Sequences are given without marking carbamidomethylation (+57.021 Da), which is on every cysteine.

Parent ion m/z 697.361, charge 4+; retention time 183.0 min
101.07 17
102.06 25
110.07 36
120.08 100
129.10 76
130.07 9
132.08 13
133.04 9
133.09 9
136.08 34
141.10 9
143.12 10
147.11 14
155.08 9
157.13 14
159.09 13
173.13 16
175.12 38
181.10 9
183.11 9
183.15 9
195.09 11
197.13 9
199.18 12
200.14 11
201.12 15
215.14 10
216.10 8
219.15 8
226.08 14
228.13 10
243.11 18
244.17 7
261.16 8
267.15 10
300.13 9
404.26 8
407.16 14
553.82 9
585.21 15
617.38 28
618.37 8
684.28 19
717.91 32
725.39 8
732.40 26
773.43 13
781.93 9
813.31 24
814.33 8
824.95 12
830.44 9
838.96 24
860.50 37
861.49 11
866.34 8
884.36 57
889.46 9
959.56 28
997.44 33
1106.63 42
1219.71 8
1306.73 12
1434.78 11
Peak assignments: 120.08 -> imm. F, 884.36 -> b8, 1106.63 -> y9, 175.12 -> y1, 860.50 -> y7, 110.07 -> imm. H, 997.44 -> b9, 717.91 -> y13++, 959.56 -> y8, 617.38 -> y5, 732.40 -> y6, 102.06 -> imm. E, 838.96 -> y15++, 813.31 -> b7, 684.28 -> b6, 243.11 -> int NQ, 101.07 -> imm. Q, 173.13 -> int SI-CO, 585.21 -> b5, 201.12 -> int SI, 407.16 -> b7++, 773.43 -> y14-NH3++, 1306.73 -> y11, 200.14 -> int IN-CO, 195.09 -> b2, 1434.78 -> y13, 228.13 -> int IN, 133.04 -> imm. C(cam), 553.82 -> y9++, 781.93 -> y14++, 183.11 -> int SI-H2O, 300.13 -> int NQG, 830.44 -> y15-NH3++, 404.26 -> y3, 1219.71 -> y10, 216.10 -> int GAS, 866.34 -> b8-H2O
Putative peptide: GHTECVEALINQGASIFVKDNVTKR
Confidence: 99%
Alternative assignments: -
Modifications: only the fixed ones
Molecular formula: C119H196N36O39S
Intensity explained: 69%
Bond coverage: 18 of 24
From protein: Serine/threonine-protein phosphatase 6 regulatory ankyrin repeat subunit B (ANKRD44, Q8N8A2)
Position in protein: 611-635
Order not shown by the fragments: G1-H2, T3-C5, G13-A14, N21-V22, T23-K24

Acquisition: Taxon: Homo sapiens. Proteolysis: trypsin. Fragmentation method: HCD.